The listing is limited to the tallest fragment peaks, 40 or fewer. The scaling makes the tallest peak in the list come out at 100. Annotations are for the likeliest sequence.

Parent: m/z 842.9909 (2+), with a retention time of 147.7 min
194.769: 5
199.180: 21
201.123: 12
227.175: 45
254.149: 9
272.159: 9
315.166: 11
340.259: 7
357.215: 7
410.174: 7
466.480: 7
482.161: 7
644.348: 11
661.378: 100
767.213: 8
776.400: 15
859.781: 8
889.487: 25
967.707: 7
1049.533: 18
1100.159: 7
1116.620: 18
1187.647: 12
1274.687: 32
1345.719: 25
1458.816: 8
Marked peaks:
- a2, 199.18
- b2, 227.18
- int(LAS-18), 254.15
- int(LAS), 272.16
- b3, 340.26
- y5-17, 644.35
- y5, 661.38
- y6, 776.40
- y7, 889.49
- y9, 1116.62
- y10, 1187.65
- y11, 1274.69
- y12, 1345.72
- y13, 1458.82
Potential peptides:
* LLLASANLLDPNFKR (confident)
Modified residues: none | Chemical formula: C77H129N21O21 | Calculated mass: 1683.9672 Da | Cleavages seen: 8 of 14 | Protein match: UPF0301 protein CT0663 (CT0663, Q8KEM4) | Residues: 13-27 | Species: Chlorobaculum tepidum

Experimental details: The analysed material came from Chlorobaculum tepidum TLS. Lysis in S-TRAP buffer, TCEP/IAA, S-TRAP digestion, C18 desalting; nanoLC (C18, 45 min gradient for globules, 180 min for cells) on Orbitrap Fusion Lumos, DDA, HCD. Experimental condition: material: whole cell lysate; time: 40 hours post incubation. Peptides were produced with trypsin as the protease. Fragmentation: HCD.